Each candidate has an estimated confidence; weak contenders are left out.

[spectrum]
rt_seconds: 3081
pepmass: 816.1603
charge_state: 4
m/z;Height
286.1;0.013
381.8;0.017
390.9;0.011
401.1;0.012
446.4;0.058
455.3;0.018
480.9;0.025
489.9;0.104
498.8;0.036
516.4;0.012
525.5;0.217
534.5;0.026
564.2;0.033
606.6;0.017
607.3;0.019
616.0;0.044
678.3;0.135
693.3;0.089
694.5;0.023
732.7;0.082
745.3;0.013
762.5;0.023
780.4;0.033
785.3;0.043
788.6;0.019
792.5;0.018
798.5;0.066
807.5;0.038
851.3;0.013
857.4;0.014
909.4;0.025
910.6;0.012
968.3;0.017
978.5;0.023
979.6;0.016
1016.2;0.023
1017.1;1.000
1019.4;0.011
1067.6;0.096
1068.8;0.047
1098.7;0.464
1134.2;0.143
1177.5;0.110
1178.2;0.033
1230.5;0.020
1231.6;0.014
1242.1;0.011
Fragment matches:
| m/z | ion |
|---|---|
| 678.3 | y17³⁺ |
| 732.7 | y18³⁺ +Y |
| 1177.5 | y20²⁺ +SA |
| 785.3 | y20³⁺ |
| 564.2 | b4 |
| 693.3 | b5 +E |
| 780.4 | b6 +S |
| 909.4 | b7 +E |
| 498.8 | b8²⁺ +S |
| 1067.6 | b9 +A |
| 1230.5 | b10 +Y |
| 762.5 | b6-H2O |
| 978.5 | b8-H2O |
| 489.9 | b8-H2O²⁺ |
| 694.5 | b5+i |
| 979.6 | b8-H2O+i |
| 1231.6 | b10+i |
Proposed peptide: [TMT6plex]-GGGYESESAYPNAELVFLEIHNIHVMR (90%)
Backbone bonds with an ion: 7 of 26; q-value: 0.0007; Order taken from the database: G1-Y4, P11-R27

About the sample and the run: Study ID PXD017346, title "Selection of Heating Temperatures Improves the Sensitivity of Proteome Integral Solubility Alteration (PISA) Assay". The sample was obtained from Homo sapiens. The sample: material: cell line lysate. The proteins underwent trypsin digestion. MS/MS on Orbitrap Fusion, fragmentation by CID. Fragment m/z values are accurate only to about 0.5.